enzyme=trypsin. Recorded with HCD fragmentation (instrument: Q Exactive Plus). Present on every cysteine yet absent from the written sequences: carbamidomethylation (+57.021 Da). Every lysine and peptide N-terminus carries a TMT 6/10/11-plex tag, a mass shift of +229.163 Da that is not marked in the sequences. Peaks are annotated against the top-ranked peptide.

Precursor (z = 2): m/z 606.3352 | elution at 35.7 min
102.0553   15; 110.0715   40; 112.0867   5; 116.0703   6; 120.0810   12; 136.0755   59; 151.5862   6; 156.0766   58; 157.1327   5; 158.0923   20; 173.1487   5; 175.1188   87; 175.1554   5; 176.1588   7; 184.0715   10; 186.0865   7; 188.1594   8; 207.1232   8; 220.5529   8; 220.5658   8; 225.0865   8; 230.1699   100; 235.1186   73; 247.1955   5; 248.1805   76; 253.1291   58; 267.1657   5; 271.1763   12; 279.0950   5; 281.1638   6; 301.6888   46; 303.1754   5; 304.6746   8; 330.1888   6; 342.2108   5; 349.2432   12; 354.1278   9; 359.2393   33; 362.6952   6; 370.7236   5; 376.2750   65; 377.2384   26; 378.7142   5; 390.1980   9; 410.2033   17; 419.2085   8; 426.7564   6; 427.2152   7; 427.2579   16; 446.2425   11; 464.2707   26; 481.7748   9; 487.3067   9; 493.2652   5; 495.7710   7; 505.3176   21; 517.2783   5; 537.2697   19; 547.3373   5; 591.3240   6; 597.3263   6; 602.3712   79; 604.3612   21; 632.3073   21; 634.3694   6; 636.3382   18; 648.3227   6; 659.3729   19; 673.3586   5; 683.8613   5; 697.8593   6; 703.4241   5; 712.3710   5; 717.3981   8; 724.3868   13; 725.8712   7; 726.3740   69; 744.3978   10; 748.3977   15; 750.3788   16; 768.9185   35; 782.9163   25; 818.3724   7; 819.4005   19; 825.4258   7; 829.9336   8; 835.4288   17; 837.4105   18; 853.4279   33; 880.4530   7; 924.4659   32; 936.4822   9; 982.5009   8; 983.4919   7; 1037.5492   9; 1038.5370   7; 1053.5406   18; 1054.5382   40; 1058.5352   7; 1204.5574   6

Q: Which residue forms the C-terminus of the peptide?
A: Arginine, i.e. R.

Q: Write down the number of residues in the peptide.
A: The peptide has 8 residues.

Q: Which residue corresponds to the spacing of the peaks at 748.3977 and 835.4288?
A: Spacing 87.0311 -> serine (S), residue mass 87.0320.

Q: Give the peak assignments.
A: y1 = 175.1188 | y3 = 359.2393 | y6 = 748.3977 | y7 = 835.4288 | b1 = 377.2384 | b2 = 464.2707 | b4 = 724.3868 | b5 = 853.4279 | b6 = 924.4659 | b7 = 1037.5492 | y1-NH3 = 158.0923 | y2-NH3 = 271.1763 | y3-NH3 = 342.2108 | a1 = 349.2432 | precursor-H2O++ = 597.3263 | imm. E = 102.0553 | imm. R-NH3 = 112.0867 | imm. F = 120.0810 | imm. Y = 136.0755 | whole tag = 230.1699

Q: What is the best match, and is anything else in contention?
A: FSPYEALR - very high

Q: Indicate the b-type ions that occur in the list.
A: b1, b2, b4, b5, b6 and b7.